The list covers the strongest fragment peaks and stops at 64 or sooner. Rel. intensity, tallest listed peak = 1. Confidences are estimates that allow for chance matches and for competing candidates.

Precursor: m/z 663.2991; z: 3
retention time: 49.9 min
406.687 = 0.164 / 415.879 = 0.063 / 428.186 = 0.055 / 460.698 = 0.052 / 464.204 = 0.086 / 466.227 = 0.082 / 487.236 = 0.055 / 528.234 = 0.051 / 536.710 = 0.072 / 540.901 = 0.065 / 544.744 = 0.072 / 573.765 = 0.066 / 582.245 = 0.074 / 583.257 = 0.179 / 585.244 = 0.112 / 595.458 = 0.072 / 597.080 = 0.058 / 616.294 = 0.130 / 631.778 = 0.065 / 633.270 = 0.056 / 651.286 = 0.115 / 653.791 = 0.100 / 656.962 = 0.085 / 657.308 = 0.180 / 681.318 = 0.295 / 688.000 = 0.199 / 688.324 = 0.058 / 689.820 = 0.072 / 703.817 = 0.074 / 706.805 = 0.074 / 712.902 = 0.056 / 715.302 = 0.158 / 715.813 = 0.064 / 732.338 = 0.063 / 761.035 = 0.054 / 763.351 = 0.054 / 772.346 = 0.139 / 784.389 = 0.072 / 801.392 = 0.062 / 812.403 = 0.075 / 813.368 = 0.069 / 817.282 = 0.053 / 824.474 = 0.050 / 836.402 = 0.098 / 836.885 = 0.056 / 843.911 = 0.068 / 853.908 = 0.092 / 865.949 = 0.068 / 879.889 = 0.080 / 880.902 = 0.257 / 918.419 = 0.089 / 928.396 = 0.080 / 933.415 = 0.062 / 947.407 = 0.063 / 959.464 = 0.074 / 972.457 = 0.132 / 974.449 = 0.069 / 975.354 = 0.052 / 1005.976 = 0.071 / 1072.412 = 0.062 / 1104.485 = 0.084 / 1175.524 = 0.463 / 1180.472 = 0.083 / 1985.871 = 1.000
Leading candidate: LDSELKN[Deamidated]MQDMVEDYR selected as M+1 (50%)
Measured neutral mass: 1986.875 Da (M+1 peak)
Interpreted peaks: 406.69: y6^2; 464.20: y7^2; 528.23: y8^2; 582.25: y4; 585.24: y9-NH3^2; 653.79: b11^2; 656.96: prec-H2O^3; 681.32: y5; 706.81: y11-NH3^2; 715.30: y11^2; 763.35: y12-NH3^2; 801.39: b7; 879.89: y14^2; 928.40: y15-H2O^2; 1175.52: b10

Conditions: The peptides result from digestion with trypsin. Mass spectrometer: Q Exactive.